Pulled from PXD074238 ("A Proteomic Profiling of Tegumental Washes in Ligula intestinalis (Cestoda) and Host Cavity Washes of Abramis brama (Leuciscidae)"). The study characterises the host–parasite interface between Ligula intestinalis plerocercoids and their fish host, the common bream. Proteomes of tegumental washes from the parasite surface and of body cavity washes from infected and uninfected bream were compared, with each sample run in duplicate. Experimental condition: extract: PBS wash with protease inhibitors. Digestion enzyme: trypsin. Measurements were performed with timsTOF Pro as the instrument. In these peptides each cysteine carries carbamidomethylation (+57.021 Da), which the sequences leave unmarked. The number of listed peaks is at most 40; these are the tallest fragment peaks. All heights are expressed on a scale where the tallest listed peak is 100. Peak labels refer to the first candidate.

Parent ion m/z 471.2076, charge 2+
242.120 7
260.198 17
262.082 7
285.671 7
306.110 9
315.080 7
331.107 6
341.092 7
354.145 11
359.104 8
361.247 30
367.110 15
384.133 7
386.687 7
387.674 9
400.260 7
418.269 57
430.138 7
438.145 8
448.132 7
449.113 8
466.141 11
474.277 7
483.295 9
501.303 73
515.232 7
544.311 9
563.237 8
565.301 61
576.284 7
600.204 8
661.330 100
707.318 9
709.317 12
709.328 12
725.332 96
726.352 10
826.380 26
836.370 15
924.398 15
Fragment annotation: 260.198 is y2 | 361.247 is y3 | 418.269 is y4 | 565.301 is y5 | 725.332 is y6 | 826.380 is y7 | 400.260 is y4-H2O | 501.303 is y5-CH4SO | 707.318 is y6-H2O | 359.104 is b3-H2O | 306.110 is int. M[Oxidation]GT | 466.141 is int. TCM[Oxidation]G
Rank 1: DTCM[Oxidation]GTLK (confidence 99%)
Monoisotopic mass: 940.3994 Da
Explained intensity: 54%
Backbone bonds with an ion: 6 of 7
Neutral mass: 940.401 Da
Stretches of unproven order: L7-K8